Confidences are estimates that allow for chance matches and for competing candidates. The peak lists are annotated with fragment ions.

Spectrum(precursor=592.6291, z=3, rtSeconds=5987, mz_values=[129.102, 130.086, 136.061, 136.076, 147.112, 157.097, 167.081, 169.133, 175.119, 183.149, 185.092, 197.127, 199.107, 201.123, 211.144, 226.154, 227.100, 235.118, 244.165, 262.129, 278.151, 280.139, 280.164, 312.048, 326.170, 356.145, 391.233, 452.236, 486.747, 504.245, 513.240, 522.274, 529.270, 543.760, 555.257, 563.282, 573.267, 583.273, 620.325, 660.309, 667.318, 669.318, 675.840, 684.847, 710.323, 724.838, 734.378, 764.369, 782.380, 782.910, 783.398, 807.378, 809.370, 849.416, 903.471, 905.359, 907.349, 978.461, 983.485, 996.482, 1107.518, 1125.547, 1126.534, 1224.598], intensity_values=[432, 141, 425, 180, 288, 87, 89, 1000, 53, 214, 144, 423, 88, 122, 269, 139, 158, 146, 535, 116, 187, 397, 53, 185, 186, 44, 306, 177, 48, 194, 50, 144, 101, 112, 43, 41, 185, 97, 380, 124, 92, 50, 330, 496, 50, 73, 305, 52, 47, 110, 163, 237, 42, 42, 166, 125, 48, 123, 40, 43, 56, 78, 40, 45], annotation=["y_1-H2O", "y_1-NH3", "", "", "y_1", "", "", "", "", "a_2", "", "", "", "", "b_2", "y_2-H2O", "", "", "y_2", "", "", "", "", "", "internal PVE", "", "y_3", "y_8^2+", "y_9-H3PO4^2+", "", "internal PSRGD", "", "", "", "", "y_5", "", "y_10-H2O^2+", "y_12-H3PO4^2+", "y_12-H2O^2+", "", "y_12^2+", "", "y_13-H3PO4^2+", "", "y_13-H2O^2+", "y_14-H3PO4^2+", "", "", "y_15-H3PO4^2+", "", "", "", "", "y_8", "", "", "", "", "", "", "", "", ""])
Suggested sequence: IPVEGPLS(ph)PSRGDFPK, 99%
Formula: C77H123N20O26P
Precursor error: -0.0 ppm
Explained intensity: 42%
Bond coverage: 7 of 15
Observed mass: 1774.865 Da
Residues the ladder does not order: I1-P2, V3-E4, G5-S8, P9-R11, G12-D13

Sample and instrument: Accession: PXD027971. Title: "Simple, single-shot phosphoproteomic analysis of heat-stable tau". Species listed for the study: Macaca mulatta and Rattus norvegicus. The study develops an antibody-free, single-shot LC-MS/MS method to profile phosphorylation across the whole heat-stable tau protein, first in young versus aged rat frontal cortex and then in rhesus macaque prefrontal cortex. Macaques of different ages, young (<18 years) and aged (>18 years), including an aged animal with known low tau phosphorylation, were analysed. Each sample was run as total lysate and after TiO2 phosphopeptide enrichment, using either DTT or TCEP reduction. Digestion protease: trypsin. Recorded on Q Exactive.